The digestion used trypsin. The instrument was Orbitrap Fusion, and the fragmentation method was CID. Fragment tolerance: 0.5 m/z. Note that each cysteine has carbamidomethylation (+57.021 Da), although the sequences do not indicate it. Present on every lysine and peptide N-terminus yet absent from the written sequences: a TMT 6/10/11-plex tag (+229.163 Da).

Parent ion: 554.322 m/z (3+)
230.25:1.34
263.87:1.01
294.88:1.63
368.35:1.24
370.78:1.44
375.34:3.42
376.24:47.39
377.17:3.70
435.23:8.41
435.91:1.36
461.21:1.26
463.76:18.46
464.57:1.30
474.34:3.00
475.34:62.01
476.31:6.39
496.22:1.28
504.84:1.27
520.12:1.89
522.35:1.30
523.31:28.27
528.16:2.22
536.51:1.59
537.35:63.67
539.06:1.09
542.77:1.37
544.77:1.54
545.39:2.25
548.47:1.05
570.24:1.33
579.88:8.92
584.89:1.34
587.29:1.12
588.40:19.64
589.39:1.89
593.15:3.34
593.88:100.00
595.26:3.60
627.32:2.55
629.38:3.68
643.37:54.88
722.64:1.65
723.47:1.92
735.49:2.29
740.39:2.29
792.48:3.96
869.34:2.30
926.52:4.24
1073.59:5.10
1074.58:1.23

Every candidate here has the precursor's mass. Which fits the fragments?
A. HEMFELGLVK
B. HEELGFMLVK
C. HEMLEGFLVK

Choose C, HEMLEGFLVK.

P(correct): 0.99
Peaks accounted for: 376.24 y1+, 377.17 y1+ M+1, 435.23 b5++, 463.76 b6++, 475.34 y2+, 476.31 y2+ M+1, 528.16 b7-H2O++, 537.35 b7++, 588.40 y3+, 589.39 y3+ M+1, 593.88 b8++, 627.32 b3+, 643.37 b9++, 735.49 y4+, 740.39 b4+, 792.48 y5+, 869.34 b5+, 926.52 b6+, 1073.59 b7+, 1074.58 b7+ M+1